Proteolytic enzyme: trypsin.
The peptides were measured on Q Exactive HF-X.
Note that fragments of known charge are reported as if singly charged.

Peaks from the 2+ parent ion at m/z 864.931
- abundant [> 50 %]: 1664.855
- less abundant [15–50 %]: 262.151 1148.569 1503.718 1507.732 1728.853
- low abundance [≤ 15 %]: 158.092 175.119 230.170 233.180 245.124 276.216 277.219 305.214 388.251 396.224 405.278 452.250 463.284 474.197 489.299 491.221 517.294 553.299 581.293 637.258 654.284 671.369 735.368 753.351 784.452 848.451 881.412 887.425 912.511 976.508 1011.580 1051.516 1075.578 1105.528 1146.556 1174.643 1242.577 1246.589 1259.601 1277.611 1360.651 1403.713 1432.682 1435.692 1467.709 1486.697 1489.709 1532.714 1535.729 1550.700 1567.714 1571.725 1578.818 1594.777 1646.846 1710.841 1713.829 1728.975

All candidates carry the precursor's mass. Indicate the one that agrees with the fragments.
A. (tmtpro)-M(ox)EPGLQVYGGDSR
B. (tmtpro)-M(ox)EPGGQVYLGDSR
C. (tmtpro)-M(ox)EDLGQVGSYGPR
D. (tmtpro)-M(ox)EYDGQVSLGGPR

Result: A, (tmtpro)-M(ox)EPGLQVYGGDSR.

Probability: 99%
Peak identities: 158.092 y1-NH3+, 175.119 y1+, 245.124 y2-NH3+, 262.151 y2+, 305.214 whole tag, 396.224 int PGLQ, 452.250 b1+, 474.197 y5-NH3+, 491.221 y5+, 517.294 b2-CH4SO+, 553.299 a2+, 581.293 b2+, 637.258 y6-NH3+, 654.284 y6+, 671.369 b4-CH4SO+, 735.368 b4+, 753.351 y7+, 784.452 b5-CH4SO+, 848.451 b5+, 881.412 y8+, 912.511 b6-CH4SO+, 976.508 b6+, 1011.580 b7-CH4SO+, 1051.516 y10+, 1075.578 b7+, 1148.569 y11+, 1174.643 b8-CH4SO+, 1259.601 y12-H2O+, 1277.611 y12+, 1403.713 b11-CH4SO+, 1467.709 b11+, 1728.853 precursor+